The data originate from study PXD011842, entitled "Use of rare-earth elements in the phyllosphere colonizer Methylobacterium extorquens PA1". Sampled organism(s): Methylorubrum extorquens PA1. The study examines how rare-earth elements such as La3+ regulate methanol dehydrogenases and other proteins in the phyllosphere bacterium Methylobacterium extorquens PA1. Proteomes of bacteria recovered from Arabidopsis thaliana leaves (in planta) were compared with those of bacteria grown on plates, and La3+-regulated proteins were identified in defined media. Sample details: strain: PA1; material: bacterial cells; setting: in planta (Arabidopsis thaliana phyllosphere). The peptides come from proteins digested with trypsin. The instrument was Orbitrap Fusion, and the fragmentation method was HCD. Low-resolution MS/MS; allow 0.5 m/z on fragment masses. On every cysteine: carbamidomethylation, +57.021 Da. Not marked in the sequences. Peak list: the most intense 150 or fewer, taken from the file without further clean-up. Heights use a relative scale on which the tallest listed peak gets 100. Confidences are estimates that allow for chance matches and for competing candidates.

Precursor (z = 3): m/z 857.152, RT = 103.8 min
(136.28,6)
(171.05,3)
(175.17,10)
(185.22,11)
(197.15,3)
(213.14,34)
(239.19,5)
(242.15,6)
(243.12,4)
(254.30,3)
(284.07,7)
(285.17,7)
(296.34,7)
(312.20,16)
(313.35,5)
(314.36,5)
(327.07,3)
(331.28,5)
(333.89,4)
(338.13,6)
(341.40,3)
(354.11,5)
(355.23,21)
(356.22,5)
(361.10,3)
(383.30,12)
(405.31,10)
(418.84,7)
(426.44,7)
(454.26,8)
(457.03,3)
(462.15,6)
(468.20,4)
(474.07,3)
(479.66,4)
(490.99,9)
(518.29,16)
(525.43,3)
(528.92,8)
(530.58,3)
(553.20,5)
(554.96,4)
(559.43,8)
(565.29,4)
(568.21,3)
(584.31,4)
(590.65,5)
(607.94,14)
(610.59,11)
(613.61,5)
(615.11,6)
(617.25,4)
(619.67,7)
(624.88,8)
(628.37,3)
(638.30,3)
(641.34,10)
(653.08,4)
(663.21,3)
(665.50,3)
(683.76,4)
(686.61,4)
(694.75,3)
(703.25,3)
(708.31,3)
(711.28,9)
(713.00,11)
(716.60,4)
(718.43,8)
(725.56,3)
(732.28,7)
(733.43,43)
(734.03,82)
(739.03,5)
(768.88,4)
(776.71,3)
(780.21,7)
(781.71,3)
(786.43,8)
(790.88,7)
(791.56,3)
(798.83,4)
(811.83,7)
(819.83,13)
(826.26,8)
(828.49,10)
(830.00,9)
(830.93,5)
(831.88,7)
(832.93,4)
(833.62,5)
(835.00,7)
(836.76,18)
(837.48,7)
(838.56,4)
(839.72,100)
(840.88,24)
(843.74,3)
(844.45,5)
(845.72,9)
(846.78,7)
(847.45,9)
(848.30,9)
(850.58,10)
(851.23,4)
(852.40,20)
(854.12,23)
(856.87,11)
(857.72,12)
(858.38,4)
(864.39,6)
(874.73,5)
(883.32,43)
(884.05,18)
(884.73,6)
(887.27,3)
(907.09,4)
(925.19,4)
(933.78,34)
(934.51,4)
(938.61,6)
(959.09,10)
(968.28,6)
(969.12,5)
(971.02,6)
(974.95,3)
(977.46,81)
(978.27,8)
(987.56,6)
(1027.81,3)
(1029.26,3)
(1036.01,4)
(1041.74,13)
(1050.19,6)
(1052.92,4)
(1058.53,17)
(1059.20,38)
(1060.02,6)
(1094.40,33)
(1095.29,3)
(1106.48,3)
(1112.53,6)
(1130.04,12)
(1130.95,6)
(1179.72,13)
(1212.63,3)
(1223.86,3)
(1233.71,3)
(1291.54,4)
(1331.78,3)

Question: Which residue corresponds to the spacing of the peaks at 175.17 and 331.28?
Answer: The spacing comes out at 156.11. That corresponds to arginine (R), residue mass 156.10.

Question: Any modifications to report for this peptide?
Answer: Nope.

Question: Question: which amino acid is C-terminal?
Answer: Arginine [R].

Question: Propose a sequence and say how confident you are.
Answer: VLVAAYSTSPDPLLIAAEIAAATRR, 0.99

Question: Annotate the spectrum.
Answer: 175.17: y1, 185.22: a2, 213.14: b2, 312.20: b3, 331.28: y2, 355.23: a4, 383.30: b4, 454.26: b5, 617.25: b6, 733.43: y14^2, 839.72: y16^2, 883.32: y17^2, 933.78: y18^2, 977.46: y19^2, 1058.53: y20^2, 1094.40: y21^2, 1130.04: y22^2

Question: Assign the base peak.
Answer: Ion y16^2 is the peak at m/z 839.72: the last 16 residues (PDPLLIAAEIAAATRR), charge 2+.

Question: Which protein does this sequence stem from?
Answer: LLM class flavin-dependent oxidoreductase (KEC54_06665, A0AAX3WL32), residues 51 to 75; it is shared, with other genes numbering 2.

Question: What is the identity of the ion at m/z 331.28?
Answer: m/z 331.28 is identified as y2, representing the last 2 residues (RR), charge 1+.

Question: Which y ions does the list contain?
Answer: y1, y2, y14, y16, y17, y18, y19, y20, y21 and y22.